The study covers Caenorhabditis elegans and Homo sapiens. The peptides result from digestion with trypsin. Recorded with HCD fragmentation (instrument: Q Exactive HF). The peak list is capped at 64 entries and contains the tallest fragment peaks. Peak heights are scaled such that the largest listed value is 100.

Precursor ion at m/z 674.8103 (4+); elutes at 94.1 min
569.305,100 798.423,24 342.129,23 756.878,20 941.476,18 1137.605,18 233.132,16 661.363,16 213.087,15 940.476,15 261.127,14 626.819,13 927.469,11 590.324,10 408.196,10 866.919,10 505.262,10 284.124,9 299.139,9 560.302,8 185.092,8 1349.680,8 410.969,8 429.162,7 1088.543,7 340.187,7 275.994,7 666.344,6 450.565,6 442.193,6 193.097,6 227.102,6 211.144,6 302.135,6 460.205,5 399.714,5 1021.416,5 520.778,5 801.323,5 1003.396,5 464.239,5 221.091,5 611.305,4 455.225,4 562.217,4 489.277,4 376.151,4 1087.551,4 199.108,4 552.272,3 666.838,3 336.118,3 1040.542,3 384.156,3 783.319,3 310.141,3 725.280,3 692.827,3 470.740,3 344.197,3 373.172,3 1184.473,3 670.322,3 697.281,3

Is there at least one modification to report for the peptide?
None.

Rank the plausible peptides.
ATEASPEDYGYYPDPLEHATGREK
Certainty: very high

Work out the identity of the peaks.
569.305 is y10++, 798.423 is y7, 342.129 is internal PED, 756.878 is y13++, 1137.605 is y10, 661.363 is y6, 213.087 is internal PD, 626.819 is y11++, 927.469 is y8, 590.324 is y5, 866.919 is y15++, 284.124 is b3-H2O, 560.302 is y10-H2O++, 185.092 is internal SP, 1349.680 is y12, 429.162 is internal SPED, 340.187 is internal PLE, 666.344 is y12-H2O++, 450.565 is y12+++, 442.193 is b5-H2O, 193.097 is internal YG-CO, 227.102 is internal PE, 211.144 is internal PL, 302.135 is b3, 460.205 is b5, 399.714 is y7++, 1021.416 is b10, 520.778 is y9++, 801.323 is b8, 1003.396 is b10-H2O, 464.239 is y8++, 221.091 is internal YG, 455.225 is y8-H2O++, 562.217 is internal PEDYG, 489.277 is y4, 376.151 is internal YPD, 199.108 is internal PE-CO, 666.838 is y12-NH3++, 336.118 is internal DYG, 1040.542 is y9, 384.156 is internal YGY, 783.319 is b8-H2O, 310.141 is internal PDP, 725.280 is internal PEDYGY, 373.172 is b4, 1184.473 is b11

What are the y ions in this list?
y4, y5, y6, y7, y8, y9, y10, y11, y12, y13 and y15.

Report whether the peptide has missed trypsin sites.
1 missed, following R22.